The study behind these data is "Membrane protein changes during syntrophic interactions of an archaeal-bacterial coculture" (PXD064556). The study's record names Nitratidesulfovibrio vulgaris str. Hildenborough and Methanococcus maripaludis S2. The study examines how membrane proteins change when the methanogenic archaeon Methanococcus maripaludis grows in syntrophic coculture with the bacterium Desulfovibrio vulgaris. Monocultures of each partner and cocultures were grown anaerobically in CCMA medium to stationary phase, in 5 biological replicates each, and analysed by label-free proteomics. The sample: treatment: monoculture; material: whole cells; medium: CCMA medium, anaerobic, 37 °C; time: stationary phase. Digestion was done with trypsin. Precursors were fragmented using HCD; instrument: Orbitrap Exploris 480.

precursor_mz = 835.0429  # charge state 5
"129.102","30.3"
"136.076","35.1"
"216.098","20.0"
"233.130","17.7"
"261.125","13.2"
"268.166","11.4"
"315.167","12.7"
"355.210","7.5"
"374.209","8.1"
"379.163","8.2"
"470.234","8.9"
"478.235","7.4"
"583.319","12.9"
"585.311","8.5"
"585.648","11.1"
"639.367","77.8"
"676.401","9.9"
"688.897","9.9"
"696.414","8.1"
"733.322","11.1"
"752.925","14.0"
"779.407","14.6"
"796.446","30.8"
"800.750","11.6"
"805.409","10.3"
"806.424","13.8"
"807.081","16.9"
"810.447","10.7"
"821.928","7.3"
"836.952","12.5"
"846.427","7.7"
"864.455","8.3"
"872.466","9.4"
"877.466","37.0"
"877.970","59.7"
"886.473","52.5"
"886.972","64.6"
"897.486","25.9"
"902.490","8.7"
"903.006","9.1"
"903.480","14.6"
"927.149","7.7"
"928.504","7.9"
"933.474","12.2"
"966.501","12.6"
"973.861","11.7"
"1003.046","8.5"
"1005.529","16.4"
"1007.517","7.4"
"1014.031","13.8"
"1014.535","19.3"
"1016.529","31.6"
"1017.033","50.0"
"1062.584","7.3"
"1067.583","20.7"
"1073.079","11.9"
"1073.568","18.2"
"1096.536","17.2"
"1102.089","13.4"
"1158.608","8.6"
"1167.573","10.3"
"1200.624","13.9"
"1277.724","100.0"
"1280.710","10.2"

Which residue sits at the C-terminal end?
Lysine (K).

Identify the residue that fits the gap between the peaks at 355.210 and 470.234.
The observed gap, 115.024, agrees with the residue mass of aspartate (D), 115.027.

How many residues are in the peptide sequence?
Its length is 38 residues.

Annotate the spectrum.
355.21	y3
470.23	y4
583.32	y5
696.41	y6
810.45	y7
897.49	y8
1067.58	y10
1277.72	y12
639.37	y12++
688.90	y13++
752.93	y15++
796.45	y16++
877.97	y17++
585.65	y17+++
928.50	y18++
1014.03	y20++
1200.62	y23++
800.75	y23+++
805.41	b7
933.47	b8
1096.54	b9
779.41	b13++
886.47	b15++
1016.53	b17++
1073.08	b18++
1158.61	b20++
806.42	b21+++
129.10	y1-H2O
1005.53	y20-NH3++
877.47	b15-H2O++
1007.52	b17-H2O++
216.10	NT internal
233.13	PY-CO internal
261.13	PY internal
268.17	AVP internal
315.17	LSN internal
374.21	PYL internal
379.16	NTY internal
136.08	immonium Y
886.97	b15++ M+1
1014.54	y20++ M+1
1017.03	b17++ M+1

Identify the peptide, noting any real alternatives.
KLGFTEEQYKYGLLTPYLGNTYSGAVPLGLSNILDHAK
Posterior probability: 99%

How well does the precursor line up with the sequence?
The error is +2.5 ppm relative to the theoretical m/z of 835.0408.

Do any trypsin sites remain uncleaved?
Yes; the enzyme missed 2, after K1 and K10.

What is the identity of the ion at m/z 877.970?
The signal at m/z 877.970 corresponds to y17++, namely the last 17 residues (YSGAVPLGLSNILDHAK), charge 2+.